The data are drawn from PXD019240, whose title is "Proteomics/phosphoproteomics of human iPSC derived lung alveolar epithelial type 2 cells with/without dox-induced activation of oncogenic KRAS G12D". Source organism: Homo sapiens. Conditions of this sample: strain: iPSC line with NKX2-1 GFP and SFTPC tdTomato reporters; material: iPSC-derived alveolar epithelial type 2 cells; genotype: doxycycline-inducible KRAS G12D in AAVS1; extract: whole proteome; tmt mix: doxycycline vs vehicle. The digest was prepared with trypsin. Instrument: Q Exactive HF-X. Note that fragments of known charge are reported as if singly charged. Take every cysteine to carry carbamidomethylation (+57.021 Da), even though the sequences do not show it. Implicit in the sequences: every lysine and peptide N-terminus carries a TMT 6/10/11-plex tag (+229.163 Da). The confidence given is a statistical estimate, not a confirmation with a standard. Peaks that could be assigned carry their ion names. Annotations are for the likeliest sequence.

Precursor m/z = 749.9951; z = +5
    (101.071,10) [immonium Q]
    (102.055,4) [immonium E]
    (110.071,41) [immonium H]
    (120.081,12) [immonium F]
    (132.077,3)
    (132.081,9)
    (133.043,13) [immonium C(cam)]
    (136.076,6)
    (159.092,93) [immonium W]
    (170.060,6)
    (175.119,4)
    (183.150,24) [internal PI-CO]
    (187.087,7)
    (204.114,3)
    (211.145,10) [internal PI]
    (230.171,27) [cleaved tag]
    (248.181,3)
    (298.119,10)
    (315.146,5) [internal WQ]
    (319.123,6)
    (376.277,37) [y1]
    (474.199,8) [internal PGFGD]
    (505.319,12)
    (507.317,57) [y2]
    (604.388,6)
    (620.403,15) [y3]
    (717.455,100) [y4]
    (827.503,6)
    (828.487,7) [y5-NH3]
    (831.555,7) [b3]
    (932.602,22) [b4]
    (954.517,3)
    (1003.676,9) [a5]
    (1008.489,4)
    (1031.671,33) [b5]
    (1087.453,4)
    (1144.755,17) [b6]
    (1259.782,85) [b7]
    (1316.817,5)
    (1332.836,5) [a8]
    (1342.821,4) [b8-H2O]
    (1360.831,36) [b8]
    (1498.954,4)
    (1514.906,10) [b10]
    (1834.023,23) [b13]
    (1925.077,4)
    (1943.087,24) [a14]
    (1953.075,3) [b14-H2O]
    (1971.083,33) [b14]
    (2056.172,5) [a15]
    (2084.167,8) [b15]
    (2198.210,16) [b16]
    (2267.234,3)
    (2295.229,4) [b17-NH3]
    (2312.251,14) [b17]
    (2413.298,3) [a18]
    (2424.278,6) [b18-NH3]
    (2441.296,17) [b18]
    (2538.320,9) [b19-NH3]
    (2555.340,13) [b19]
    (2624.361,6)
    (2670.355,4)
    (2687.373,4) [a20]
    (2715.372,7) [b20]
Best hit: MKLTVIDTPGFGDHINNENCWQPIMK [99%]
Mods: only the fixed ones; Mass error: -0.2 ppm; Explained intensity: 88%; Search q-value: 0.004; Species: Homo sapiens; Order taken from the database: M1-L3, P9-G10, F11-D13, W21-Q22